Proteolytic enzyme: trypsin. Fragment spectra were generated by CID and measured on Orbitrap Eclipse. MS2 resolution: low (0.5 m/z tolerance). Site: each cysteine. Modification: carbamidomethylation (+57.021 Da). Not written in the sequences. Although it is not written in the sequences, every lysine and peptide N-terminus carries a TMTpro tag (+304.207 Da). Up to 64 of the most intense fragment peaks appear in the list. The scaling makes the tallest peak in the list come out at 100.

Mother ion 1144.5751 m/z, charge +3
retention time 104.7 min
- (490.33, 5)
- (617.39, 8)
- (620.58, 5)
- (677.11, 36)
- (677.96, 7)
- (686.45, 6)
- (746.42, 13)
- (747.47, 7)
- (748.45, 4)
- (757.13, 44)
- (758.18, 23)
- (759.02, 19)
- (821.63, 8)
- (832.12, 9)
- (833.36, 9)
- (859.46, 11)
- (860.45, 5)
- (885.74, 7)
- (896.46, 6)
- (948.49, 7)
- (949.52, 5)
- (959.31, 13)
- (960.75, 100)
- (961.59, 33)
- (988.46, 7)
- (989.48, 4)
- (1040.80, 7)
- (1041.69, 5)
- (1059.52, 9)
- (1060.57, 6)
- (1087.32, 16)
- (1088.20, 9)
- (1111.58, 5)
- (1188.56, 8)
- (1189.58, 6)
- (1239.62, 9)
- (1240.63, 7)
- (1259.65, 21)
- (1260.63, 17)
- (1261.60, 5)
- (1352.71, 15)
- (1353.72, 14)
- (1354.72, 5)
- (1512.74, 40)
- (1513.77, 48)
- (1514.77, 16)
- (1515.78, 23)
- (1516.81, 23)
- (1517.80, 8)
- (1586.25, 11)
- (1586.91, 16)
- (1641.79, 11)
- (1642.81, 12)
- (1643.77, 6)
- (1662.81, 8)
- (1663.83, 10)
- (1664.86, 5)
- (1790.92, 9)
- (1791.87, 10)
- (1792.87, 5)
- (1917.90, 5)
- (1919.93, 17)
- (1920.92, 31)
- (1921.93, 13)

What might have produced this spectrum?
{"ANPVFDYQLYFQEPGVAEAELEQNLSR": "secure"}

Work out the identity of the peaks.
b13++ at 960.75 | y14 isotope at 1513.77 | y14++ at 757.13 | y14 at 1512.74 | b9++ at 677.11 | b10 isotope at 1516.81 | b10 at 1515.78 | y11 at 1259.65 | y11 isotope at 1260.63 | b13 at 1919.93 | b16++ at 1087.32 | b9 at 1352.71 | b9 isotope at 1353.72 | y17++ at 959.31 | y6 at 746.42 | y15 isotope at 1642.81 | y7 at 859.46 | b25++ at 1586.25 | y15 at 1641.79 | b12 isotope at 1791.87 | b11 isotope at 1663.83 | b11++ at 832.12 | b12 at 1790.92 | y9 at 1059.52 | b8 at 1239.62 | y10 at 1188.56 | y5 at 617.39 | b11 at 1662.81 | y15++ at 821.63 | b8 isotope at 1240.63 | y8 at 988.46 | b6 at 948.49 | y18++ at 1040.80 | y6 isotope at 747.47 | y16++ at 885.74 | b4 at 686.45 | y10 isotope at 1189.58 | y9 isotope at 1060.57 | y7 isotope at 860.45 | b7 at 1111.58 | b2 at 490.33 | b6 isotope at 949.52 | y8 isotope at 989.48

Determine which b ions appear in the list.
b2, b4, b6, b7, b8, b9, b10, b11, b12, b13, b16 and b25.

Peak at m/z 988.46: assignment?
m/z 988.46 is assigned as y8, that is, the last 8 residues (ELEQNLSR), charge 1+.

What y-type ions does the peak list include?
y5, y6, y7, y8, y9, y10, y11, y14, y15, y16, y17 and y18.

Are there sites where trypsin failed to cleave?
No missed cleavages.